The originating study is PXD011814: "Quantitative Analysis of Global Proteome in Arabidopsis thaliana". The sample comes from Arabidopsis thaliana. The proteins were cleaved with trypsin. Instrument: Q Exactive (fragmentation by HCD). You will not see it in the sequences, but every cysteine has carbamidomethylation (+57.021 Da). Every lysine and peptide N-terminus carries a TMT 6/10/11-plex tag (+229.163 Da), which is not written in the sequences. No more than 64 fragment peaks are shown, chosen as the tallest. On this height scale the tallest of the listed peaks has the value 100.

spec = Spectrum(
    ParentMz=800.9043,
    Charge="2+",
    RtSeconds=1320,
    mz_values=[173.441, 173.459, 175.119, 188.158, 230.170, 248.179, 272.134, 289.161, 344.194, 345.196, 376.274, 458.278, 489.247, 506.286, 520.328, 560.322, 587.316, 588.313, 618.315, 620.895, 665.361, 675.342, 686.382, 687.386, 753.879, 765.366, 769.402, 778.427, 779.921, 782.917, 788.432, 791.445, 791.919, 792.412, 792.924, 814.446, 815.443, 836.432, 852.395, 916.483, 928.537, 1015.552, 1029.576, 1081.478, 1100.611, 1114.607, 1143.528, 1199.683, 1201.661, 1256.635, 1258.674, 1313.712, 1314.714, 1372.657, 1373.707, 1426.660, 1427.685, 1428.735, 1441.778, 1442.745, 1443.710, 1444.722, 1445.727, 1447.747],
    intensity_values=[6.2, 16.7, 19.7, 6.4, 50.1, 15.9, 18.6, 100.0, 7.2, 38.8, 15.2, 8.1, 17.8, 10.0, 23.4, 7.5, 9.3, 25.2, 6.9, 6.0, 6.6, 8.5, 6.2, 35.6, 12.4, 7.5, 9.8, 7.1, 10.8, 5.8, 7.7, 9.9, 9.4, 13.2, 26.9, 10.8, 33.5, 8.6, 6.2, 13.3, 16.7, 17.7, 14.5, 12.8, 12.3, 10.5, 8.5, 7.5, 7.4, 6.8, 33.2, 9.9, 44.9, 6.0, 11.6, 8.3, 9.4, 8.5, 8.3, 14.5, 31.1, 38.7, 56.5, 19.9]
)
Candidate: DICFSNDGSK (very likely)
Bond coverage: 7 of 9
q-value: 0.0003
Fragment assignments:
  230.17 cleaved tag
  345.20 b1
  376.27 y1
  458.28 b2
  520.33 y3
  618.32 b3
  765.37 b4
  836.43 y6
  852.40 b5
  1081.48 b7
  1143.53 y8
  1256.64 y9